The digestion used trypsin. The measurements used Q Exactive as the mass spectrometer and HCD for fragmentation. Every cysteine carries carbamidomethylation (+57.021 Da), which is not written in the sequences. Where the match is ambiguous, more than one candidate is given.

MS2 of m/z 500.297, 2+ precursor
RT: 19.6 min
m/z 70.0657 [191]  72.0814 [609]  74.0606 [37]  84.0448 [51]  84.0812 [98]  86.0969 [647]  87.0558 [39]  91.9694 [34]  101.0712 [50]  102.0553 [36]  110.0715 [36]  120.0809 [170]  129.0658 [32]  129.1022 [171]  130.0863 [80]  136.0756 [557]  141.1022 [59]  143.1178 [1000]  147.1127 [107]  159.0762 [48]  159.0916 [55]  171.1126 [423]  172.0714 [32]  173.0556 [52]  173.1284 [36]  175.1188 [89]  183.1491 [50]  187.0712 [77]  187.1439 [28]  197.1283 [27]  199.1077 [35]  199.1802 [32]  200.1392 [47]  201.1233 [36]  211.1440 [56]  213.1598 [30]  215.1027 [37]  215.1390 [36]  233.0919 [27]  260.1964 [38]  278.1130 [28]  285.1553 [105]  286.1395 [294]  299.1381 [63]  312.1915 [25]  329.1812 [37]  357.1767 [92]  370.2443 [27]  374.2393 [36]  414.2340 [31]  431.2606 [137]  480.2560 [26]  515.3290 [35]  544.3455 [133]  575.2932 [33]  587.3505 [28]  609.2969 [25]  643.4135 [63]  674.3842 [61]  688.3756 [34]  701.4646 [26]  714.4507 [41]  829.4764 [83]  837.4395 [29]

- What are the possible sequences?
  AVDAVLGNIK
Probability correct: 0.99
Competing matches: none in contention

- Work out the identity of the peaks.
  - 72.0814: V immonium
- 84.0812: K-NH3 immonium
- 86.0969: L/I immonium
- 87.0558: N immonium
- 129.1022: y1-H2O
- 130.0863: y1-NH3
- 143.1178: a2
- 147.1127: y1
- 159.0762: internal-DA-CO
- 171.1126: b2
- 172.0714: internal-GN
- 187.0712: internal-DA
- 213.1598: internal-VL
- 215.1027: internal-VD
- 260.1964: y2
- 285.1553: internal-LGN
- 286.1395: b3
- 329.1812: a4
- 357.1767: b4
- 374.2393: y3
- 414.2340: y4-NH3
- 431.2606: y4
- 544.3455: y5
- 643.4135: y6
- 714.4507: y7
- 829.4764: y8

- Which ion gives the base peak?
  m/z 143.1178 is identified as a2, representing the first 2 residues (AV), charge 1+, minus CO.

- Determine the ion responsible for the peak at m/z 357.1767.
  The peak at m/z 357.1767 comes from b4, that is, the first 4 residues (AVDA), charge 1+.

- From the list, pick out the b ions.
  b2, b3 and b4.

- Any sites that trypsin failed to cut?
  None.